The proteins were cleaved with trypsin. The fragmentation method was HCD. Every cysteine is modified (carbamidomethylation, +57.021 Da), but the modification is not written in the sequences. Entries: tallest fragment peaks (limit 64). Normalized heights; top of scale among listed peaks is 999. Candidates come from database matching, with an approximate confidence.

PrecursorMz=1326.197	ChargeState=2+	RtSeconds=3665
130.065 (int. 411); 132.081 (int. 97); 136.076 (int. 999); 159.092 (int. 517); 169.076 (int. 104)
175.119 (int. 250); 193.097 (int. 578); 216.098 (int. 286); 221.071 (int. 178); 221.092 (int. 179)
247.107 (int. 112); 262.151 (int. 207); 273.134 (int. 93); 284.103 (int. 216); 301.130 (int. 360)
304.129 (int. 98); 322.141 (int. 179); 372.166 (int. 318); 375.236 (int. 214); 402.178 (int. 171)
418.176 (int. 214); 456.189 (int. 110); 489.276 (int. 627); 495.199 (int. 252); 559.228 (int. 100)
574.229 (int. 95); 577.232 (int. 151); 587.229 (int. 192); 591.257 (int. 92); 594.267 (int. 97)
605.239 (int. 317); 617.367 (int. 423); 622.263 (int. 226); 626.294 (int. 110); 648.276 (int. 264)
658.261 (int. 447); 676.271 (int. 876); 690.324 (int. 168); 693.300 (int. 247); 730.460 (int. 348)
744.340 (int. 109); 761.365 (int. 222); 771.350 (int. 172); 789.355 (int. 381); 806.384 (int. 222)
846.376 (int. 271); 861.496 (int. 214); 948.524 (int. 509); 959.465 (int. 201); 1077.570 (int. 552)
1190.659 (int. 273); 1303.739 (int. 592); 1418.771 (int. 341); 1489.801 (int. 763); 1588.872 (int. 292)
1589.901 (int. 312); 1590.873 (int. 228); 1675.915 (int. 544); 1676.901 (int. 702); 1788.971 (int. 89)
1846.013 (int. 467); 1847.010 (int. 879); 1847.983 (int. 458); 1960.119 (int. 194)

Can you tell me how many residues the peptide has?
24 residues long.

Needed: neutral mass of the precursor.
2650.379 Da [(m/z − 1.00728) × 2].

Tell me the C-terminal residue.
Arginine (R).

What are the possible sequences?
GYTNWAIGLSVADLIESMLKNLSR
How sure: 99%

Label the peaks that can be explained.
y1 at 175.119; y2 at 262.151; y3 at 375.236; y4 at 489.276; y5 at 617.367; y6 at 730.460; y7 at 861.496; y8 at 948.524; y9 at 1077.570; y10 at 1190.659; y11 at 1303.739; y12 at 1418.771; y13 at 1489.801; y14 at 1588.872; y15 at 1675.915; y16 at 1788.971; y17 at 1846.013; b2 at 221.092; b3 at 322.141; b5 at 622.263; b6 at 693.300; b7 at 806.384; b3-H2O at 304.129; b4-H2O at 418.176; b5-NH3 at 605.239; b6-NH3 at 676.271; b7-NH3 at 789.355; b8-NH3 at 846.376; b9-NH3 at 959.465; a2 at 193.097; a5 at 594.267; TN internal at 216.098; NW-CO internal at 273.134; NW internal at 301.130; NWA internal at 372.166; TNW internal at 402.178; immonium Y at 136.076; immonium W at 159.092; y17 isotope at 1847.010

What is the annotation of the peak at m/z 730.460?
You are looking at y6 at m/z 730.460, which corresponds to the last 6 residues (LKNLSR), charge 1+.

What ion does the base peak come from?
m/z 136.076 is due to immonium Y, that is, the immonium ion of tyrosine.

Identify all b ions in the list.
b2, b3, b5, b6 and b7.